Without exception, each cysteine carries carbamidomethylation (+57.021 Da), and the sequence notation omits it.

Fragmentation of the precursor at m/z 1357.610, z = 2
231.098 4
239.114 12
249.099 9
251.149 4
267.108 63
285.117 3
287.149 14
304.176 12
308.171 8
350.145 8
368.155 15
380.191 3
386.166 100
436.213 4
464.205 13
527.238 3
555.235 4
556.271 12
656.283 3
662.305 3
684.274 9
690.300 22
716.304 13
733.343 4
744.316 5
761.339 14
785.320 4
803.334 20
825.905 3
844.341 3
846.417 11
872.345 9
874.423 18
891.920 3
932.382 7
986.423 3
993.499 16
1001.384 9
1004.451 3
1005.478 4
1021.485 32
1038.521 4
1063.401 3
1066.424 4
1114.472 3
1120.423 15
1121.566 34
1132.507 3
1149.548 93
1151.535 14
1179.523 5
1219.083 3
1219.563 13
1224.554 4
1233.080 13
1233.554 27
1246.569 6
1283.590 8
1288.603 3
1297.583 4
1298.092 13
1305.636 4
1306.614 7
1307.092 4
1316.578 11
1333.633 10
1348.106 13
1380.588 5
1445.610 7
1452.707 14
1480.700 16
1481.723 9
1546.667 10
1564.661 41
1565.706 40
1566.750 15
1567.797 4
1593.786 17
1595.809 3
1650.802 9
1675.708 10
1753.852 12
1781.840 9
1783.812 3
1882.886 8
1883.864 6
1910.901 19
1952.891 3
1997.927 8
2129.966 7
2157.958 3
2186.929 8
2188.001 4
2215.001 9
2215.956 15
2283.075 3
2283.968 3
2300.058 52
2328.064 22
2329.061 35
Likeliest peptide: FRCPEALFQPSFLGMESCGIHET as its M+1 isotope
ID confidence: 0.90
PTMs: only the fixed ones | Chemical formula: C119H177N31O36S3 | Matched intensity: 74% | Order not shown by the fragments: P4-E5, P10-S11
Assignments:
y3: 386.166
b9: 1149.548
internal HE: 267.108
a20: 2300.058
y14: 1564.661
b20 isotope: 2329.061
b8: 1021.485
b5: 690.300
b20: 2328.064
y7: 803.334
b16: 1910.901
b7: 874.423
b13: 1593.786
a8: 993.499
b12: 1480.700
y3-H2O: 368.155
y10: 1120.423
b6: 761.339
b2-NH3: 287.149
a12: 1452.707
b3: 464.205
b21++: 1233.080
b22++ isotope: 1298.092
precursor-H2O++: 1348.106
y6: 716.304
a15: 1753.852
internal HE-CO: 239.114
y5: 556.271
b2: 304.176
y15-NH3: 1675.708
y14-H2O: 1546.667
b11: 1333.633
b14: 1650.802
internal HE-H2O: 249.099
b15: 1781.840
b19: 2215.001
y22++: 1283.590
a16: 1882.886
b17: 1997.927
internal GIH: 308.171
y8: 932.382
a18: 2129.966
y12: 1380.588
b6-NH3: 744.316
b22++: 1297.583
y7-H2O: 785.320
a6: 733.343
b21-NH3++: 1224.554
internal IH: 251.149
y2-H2O: 231.098
a11: 1305.636
a3: 436.213
y17: 1952.891
internal IHE: 380.191
b18: 2157.958
b14++: 825.905
b9-NH3: 1132.507
a5: 662.305
y9: 1063.401
b8-NH3: 1004.451

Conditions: The sample was obtained from Homo sapiens. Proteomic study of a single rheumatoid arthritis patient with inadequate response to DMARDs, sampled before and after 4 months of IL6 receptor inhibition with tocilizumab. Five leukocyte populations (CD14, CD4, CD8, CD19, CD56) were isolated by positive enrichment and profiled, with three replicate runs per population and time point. Sample details: clinical group: rheumatoid arthritis; material: CD14+ monocytes; treatment: tocilizumab; time: 4 months; method: LC-MS/MS Q Exactive. Peptide fragmentation: HCD.